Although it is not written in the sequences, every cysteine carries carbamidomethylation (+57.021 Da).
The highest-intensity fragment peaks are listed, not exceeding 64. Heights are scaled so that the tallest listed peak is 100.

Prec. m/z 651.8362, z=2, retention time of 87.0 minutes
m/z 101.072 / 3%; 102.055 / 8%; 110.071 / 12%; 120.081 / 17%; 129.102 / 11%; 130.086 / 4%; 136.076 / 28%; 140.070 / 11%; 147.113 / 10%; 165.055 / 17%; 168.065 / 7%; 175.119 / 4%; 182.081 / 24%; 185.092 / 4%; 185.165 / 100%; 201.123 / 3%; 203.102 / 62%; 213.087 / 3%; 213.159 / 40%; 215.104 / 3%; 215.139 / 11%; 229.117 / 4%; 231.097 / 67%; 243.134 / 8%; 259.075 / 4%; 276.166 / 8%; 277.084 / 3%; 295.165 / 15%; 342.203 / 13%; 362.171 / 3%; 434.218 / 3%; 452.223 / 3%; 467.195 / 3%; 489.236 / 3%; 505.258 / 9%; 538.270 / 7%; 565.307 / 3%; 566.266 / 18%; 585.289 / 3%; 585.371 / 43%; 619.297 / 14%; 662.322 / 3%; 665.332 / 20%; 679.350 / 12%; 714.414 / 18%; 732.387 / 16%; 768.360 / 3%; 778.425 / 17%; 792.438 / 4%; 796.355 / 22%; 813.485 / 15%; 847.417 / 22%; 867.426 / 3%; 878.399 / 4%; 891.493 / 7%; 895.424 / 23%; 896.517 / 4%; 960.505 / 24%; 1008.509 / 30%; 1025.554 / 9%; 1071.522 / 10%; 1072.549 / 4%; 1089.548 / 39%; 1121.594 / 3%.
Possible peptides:
#1 TEVNTNHVLIY, 98%
Mods: none
Theoretical neutral mass: 1301.6616 Da
Error: -2.9 ppm
Explained intensity: 34%
Termini: one end was not made by the enzyme
Order not fixed by the main ion series: T1-E2, V3-H7
Marked peaks: {"182.081": "y1", "295.165": "y2", "231.097": "b2", "796.355": "b7", "895.424": "b8", "1008.509": "b9", "1121.594": "b10", "213.087": "b2-H2O", "878.399": "b8-NH3", "203.102": "a2", "768.360": "a7", "867.426": "a8", "452.223": "int(TNHV)", "467.195": "int(NTNH)", "102.055": "immonium E", "110.071": "immonium H", "136.076": "immonium Y"}

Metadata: Proteins were digested with trypsin. MS used: Q Exactive Plus.